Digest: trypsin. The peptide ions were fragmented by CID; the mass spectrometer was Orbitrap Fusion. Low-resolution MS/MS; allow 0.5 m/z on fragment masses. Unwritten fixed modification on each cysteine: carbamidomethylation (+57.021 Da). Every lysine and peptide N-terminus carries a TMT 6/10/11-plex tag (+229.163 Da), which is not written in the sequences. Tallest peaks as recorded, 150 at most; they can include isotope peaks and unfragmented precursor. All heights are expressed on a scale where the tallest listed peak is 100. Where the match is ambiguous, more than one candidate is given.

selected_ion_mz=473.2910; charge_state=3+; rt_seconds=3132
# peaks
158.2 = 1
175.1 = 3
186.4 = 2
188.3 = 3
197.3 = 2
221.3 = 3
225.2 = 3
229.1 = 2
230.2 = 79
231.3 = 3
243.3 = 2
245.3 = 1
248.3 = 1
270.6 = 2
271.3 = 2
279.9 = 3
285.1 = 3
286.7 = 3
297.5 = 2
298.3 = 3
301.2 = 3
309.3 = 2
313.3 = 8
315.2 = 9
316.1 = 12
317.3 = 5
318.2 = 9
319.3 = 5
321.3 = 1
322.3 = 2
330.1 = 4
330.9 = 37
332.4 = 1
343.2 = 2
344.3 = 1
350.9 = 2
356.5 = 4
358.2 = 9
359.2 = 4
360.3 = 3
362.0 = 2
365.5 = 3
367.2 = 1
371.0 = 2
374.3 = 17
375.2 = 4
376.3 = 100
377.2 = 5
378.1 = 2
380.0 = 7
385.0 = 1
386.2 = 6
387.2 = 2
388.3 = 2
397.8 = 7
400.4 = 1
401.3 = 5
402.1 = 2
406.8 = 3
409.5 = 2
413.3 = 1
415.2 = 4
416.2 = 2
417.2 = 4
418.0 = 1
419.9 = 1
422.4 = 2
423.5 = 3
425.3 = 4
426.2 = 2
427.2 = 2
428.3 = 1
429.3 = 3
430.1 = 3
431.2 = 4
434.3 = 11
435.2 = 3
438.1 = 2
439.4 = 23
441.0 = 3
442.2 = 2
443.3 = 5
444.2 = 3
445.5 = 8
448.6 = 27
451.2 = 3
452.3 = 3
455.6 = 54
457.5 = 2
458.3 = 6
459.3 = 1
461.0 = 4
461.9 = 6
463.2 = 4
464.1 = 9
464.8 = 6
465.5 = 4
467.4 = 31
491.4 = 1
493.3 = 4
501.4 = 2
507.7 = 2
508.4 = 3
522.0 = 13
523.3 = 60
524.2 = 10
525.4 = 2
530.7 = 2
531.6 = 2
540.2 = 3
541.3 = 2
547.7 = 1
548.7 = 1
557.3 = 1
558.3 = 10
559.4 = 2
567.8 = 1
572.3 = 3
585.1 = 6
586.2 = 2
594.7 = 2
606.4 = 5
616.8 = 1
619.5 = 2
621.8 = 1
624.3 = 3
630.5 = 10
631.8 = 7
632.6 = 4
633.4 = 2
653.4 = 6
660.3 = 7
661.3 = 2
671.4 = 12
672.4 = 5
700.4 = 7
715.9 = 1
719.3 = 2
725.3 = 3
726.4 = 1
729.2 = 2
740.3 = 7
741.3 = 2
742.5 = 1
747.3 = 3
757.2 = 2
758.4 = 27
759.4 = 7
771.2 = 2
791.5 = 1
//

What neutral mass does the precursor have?
1416.851 Da, obtained as 3 × (m/z − 1.00728).

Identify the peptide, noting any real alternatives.
QLSISHFK (high)

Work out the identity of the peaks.
376.3 = y1, 523.3 = y2, 660.3 = y3, 330.9 = y3(2+), 374.3 = y4(2+), 358.2 = b1, 558.3 = b3, 671.4 = b4, 758.4 = b5, 448.6 = b6(2+), 439.4 = b6-H2O(2+), 443.3 = a2, 522.0 = b7(2+) or y7-H2O(2+), 467.4 = precursor-H2O(3+), 377.2 = y1 M+1, 524.2 = y2 M+1, 559.4 = b3 M+1, 661.3 = y3 M+1, 672.4 = b4 M+1, 759.4 = b5 M+1

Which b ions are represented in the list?
b1, b3, b4, b5 and b6.

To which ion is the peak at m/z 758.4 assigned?
mz=758.4; ion=b5; description=the first 5 residues (QLSIS), charge 1+

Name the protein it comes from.
Dimethyladenosine transferase 1, mitochondrial (TFB1M, Q8WVM0), residues 294 to 301.